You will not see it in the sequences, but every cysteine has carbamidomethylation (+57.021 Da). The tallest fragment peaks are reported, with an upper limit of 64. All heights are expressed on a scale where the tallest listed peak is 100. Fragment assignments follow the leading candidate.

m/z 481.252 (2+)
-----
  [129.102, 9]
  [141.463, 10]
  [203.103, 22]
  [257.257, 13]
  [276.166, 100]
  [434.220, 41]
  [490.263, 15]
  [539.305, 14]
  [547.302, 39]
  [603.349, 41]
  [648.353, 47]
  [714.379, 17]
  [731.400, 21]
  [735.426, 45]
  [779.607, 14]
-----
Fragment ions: 276.17: y2, 490.26: y4, 603.35: y5, 731.40: y6, 714.38: y6-NH3, 203.10: a2
Top hit: TEQLVDTR
Estimated probability: 0.99
Monoisotopic mass: 960.4876 Da
Share of listed intensity explained: 48%
Bond coverage: 4 of 7
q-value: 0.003
From protein: Protein Daple (CCDC88C, Q9P219)
Observed mass: 960.489 Da
Stretches of unproven order: T1-E2, V5-D6, T7-R8

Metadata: This sample is of Homo sapiens origin. enzyme=trypsin. These are HCD spectra acquired on Orbitrap Fusion.